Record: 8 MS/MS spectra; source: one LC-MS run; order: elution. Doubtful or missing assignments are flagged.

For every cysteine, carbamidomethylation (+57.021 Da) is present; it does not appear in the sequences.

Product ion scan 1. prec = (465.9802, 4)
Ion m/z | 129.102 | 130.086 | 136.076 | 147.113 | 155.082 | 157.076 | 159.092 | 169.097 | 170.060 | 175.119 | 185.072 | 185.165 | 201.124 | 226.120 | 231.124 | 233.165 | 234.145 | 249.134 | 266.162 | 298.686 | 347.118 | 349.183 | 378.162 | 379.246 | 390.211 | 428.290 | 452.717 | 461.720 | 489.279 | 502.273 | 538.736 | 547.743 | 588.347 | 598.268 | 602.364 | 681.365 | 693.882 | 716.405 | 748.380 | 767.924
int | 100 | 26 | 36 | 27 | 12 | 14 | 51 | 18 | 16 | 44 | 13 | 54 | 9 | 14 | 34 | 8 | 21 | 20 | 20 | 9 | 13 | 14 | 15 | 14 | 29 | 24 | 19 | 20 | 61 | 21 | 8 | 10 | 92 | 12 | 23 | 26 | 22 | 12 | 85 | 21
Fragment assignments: y1+ +K = 147.11 | y4+ +PAL = 428.29 | y9++ = 461.72 | y11++ +GD = 547.74 | y12++ +T = 598.27 | b2+ +KH = 266.16 | b3+ +I = 379.25 | y1-H2O+ = 129.10 | y1-NH3+ = 130.09 | y9-H2O++ = 452.72 | y11-H2O++ = 538.74 | b2-NH3+ = 249.13
Proposed sequence: KHIVGMTGDGVNDAPALK with a calcium ion in place of two protons (+37.947 Da); the site is not settled (prob. 40%)

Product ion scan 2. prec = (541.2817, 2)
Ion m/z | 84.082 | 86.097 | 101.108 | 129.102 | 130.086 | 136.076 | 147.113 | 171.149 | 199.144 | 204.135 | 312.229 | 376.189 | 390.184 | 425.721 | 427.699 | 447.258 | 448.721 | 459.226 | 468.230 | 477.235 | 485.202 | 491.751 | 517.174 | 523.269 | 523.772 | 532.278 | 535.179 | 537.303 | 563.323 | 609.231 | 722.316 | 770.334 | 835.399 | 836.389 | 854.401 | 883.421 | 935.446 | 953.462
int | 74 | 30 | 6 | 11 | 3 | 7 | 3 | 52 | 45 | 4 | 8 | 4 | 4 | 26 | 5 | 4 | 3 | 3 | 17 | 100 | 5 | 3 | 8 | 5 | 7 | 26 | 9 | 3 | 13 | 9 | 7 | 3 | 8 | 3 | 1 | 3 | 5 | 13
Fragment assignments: y1+ +K = 147.11 | y2+ +G = 204.14 | y5+ +SGV = 447.26 | y8+ +IGD(ca) = 770.33 | y9+ +L = 883.42 | y10++ +V = 491.75 | b2+ +VV = 199.14 | b3+ +L = 312.23 | b10+ = 935.45 | y1-H2O+ = 129.10 | y1-NH3+ = 130.09 | a2+ = 171.15 | parent-H2O++ = 532.28 | imm. K-NH3 = 84.08 | imm. L/I = 86.10 | imm. K = 101.11
Proposed sequence: VVLIGDSGVGK plus a calcium ion in place of two protons (+37.947 Da), site not determined (prob. 90%)

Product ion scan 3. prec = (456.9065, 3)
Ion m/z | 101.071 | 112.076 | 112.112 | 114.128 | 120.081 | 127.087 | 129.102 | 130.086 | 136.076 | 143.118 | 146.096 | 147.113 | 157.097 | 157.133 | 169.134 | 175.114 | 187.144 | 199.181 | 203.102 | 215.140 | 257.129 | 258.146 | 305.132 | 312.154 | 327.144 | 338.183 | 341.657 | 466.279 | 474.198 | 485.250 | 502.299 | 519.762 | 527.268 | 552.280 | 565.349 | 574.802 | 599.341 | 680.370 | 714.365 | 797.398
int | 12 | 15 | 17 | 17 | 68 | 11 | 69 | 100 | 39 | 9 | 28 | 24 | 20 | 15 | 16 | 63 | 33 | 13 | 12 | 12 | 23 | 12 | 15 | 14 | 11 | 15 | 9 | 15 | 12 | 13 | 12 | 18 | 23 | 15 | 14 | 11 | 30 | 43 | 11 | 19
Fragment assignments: y1+ +K = 147.11 | y4+ +LNQ = 502.30 | y9++ = 527.27 | b2+ +TT = 203.10 | y1-H2O+ = 129.10 | y1-NH3+ = 130.09 | y2-NH3+ = 258.15 | y10-H2O++ = 574.80 | imm. Q = 101.07
Proposed sequence: TTIAIDTILNQK with a calcium ion in place of two protons (+37.947 Da); the site is not settled (prob. 40%)

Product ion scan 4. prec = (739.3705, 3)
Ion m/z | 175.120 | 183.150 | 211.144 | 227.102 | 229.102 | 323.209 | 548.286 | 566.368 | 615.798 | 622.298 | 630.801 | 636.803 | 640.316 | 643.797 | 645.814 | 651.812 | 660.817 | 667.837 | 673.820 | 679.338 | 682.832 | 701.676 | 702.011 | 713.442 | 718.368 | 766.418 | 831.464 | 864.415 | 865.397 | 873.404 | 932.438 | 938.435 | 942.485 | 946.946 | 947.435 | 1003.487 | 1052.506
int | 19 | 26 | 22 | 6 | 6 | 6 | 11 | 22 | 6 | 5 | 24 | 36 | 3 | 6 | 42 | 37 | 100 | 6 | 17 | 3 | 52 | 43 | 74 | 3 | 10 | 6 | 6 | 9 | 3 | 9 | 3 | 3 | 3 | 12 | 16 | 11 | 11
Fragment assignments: y1+ +R = 175.12 | y6+ = 718.37 | y7+ +I = 831.46 | y16++ = 873.40 | y17++ +F = 946.95 | y18++ +L = 1003.49 | y19+++ +P = 701.68 | b2+ +IP = 211.14 | y16-H2O++ = 864.42 | y17-NH3++ = 938.44 | a2+ = 183.15 | y19+++ isotope = 702.01
Proposed sequence: IPLFSAAGLPHNEIAAQICR plus a calcium ion in place of two protons (+37.947 Da), site not determined (prob. 40%)

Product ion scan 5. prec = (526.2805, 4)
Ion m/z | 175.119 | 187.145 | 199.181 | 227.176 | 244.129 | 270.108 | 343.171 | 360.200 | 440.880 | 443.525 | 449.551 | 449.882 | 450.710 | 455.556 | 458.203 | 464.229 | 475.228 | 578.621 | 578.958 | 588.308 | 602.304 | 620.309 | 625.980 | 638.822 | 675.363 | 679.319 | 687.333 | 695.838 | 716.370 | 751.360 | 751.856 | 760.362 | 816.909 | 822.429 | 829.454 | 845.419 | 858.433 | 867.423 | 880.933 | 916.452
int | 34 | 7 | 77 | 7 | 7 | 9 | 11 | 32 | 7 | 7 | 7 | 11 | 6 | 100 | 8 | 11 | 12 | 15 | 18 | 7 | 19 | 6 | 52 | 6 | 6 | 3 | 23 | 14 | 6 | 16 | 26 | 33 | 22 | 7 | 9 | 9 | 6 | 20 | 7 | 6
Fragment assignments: no assignments
Proposed sequence: no confident match

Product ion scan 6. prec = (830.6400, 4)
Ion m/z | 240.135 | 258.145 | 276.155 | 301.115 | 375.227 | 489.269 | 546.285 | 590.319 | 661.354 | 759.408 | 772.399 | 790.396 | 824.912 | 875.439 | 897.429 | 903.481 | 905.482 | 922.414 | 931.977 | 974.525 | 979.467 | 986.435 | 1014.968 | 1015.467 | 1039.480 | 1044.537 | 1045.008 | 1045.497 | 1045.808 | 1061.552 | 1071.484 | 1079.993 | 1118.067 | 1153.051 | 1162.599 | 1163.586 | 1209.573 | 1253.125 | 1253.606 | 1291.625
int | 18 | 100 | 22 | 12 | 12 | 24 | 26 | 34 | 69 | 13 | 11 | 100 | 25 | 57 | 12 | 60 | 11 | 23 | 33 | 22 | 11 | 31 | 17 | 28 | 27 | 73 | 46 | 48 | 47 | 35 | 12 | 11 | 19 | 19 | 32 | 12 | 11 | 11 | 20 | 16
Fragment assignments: y2+ +EK = 276.16 | y3+ +V = 375.23 | y4+ +N = 489.27 | y5+ +T = 590.32 | y6+ +A = 661.35 | y7+ +E = 790.40 | y8+ +L = 903.48 | y9+ +A = 974.53 | y10+ +S = 1061.55 | y11+ +T = 1162.60 | y12+ +E = 1291.63 | b3+ +SVA = 258.15 | b19++ = 1014.97 | y10-NH3+ = 1044.54 | b3-H2O+ = 240.14 | internal DGQ = 301.12 | b19++ isotope = 1015.47
Proposed sequence: SVAEEDGQSLAEKEGLSFLETSALEATNVEK and a calcium ion in place of two protons (+37.947 Da), position not fixed by the fragments (prob. 40%)

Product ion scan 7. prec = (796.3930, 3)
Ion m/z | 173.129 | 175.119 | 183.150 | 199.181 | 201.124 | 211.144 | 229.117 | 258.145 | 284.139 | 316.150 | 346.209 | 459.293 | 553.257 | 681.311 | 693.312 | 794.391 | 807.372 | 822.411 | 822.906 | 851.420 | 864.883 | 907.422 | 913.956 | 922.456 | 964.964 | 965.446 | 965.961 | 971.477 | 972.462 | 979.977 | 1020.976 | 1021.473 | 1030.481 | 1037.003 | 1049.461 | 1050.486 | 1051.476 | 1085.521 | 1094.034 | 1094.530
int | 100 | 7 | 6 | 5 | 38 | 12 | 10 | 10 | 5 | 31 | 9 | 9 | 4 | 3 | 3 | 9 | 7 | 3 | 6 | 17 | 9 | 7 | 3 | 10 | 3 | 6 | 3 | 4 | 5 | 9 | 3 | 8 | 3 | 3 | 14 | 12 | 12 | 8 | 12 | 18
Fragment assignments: y3+ +AQK = 346.21 | y4+ +I = 459.29 | y14++ = 822.41 | y16++ +SI = 922.46 | y17++ +D = 979.98 | y19++ +DL = 1094.03 | b2+ +SL = 201.12 | b3+ +D = 316.15 | b16++ = 907.42 | b18++ +DI = 1021.47 | y2-NH3+ = 258.15 | y16-NH3++ = 913.96 | y17-NH3++ = 971.48 | y19-NH3++ = 1085.52 | a2+ = 173.13 | internal LD = 229.12 | y14++ isotope = 822.91 | y19++ isotope = 1094.53
Proposed sequence: SLDLDSIIAEVKAQYEDIAQK with a calcium ion in place of two protons (+37.947 Da) (unlocalised) (prob. 40%)

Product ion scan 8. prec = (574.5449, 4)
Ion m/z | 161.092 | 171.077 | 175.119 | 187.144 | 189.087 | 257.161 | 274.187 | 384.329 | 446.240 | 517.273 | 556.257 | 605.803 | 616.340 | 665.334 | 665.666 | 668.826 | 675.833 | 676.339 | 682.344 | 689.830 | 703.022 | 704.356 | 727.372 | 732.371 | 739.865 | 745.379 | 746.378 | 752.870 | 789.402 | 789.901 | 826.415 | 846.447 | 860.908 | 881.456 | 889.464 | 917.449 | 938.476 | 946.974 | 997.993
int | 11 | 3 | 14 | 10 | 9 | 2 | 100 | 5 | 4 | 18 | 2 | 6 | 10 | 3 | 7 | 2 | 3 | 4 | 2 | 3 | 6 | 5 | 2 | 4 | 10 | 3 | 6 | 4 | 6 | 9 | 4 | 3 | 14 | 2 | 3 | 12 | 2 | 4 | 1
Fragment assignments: y1+ +R = 175.12 | y2+ +V = 274.19 | y4+ +GD = 446.24 | y5+ +A = 517.27 | y6+ +V = 616.34 | y13++ = 668.83 | y14++ +A = 704.36 | y15++ +A = 739.87 | y16++ +V = 789.40 | y18++ +SL = 889.46 | y19++ +D = 946.97 | b2+ +ST = 189.09 | y2-NH3+ = 257.16 | y19-NH3++ = 938.48 | b2-H2O+ = 171.08 | a2+ = 161.09 | y16++ isotope = 789.90
Proposed sequence: STLTDSLVAAAGIIAQEVAGDVR with a potassium ion in place of a proton (+37.956 Da); the site is not settled (prob. 90%)
Organism: Arabidopsis thaliana

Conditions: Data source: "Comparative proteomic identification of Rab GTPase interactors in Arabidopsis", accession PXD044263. Derived from Arabidopsis thaliana. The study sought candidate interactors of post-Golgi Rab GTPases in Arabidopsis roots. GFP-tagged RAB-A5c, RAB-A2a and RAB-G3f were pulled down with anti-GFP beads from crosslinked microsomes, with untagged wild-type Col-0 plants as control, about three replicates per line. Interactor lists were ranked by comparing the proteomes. Sample details: strain: Col-0; material: roots; treatment: naphthyl acetic acid; dose: 5 µM; time: 3 days after treatment (17 days growth); medium: 0.3x Murashige and Skoog, 1% sucrose, liquid; extract: anti-GFP co-immunoprecipitation of crosslinked microsomes. The peptides result from digestion with trypsin. Which instrument? Q Exactive.